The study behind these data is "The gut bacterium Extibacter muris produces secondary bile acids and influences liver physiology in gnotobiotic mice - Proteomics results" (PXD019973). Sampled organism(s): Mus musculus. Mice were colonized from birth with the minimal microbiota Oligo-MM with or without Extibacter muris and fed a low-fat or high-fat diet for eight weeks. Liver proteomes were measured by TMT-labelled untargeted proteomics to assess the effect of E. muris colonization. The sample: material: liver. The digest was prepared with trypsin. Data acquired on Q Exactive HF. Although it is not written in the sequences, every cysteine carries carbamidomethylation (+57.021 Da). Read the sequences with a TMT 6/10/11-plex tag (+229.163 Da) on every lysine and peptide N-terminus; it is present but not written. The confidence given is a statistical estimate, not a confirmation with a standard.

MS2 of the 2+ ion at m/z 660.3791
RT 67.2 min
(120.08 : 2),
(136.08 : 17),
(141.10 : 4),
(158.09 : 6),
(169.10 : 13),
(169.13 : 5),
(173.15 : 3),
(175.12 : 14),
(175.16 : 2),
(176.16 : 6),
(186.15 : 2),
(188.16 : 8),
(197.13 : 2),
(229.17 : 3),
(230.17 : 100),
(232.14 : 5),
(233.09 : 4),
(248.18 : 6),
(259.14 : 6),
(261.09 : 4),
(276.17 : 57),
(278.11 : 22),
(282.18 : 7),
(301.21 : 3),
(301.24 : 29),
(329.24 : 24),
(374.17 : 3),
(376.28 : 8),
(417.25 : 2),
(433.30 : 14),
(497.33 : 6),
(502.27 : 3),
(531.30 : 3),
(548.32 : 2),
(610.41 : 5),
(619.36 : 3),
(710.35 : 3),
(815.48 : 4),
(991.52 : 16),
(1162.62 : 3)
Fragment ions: 136.08 immonium Y | 141.10 internal-PA-CO | 158.09 y1-NH3 | 169.10 internal-PA | 175.12 y1 | 230.17 whole tag | 259.14 y2-NH3 | 276.17 y2 | 282.18 internal-PAI | 301.24 a1 | 329.24 b1 | 374.17 y3-NH3 | 497.33 b3 | 502.27 internal-PAIYG | 610.41 b4 | 710.35 y6 | 991.52 y9
Candidates:
1. VPAIYGVDTR: firm
Molecular formula: C57[13C]4H99N14[15N]O17
Precursor mass error: -0.9 ppm
Explained intensity: 73%
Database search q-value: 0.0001
From protein: Carbamoyl-phosphate synthase [ammonia], mitochondrial (Cps1, Q8C196)
Residues: 158-167
Order not shown by the fragments: P2-A3, Y5-D8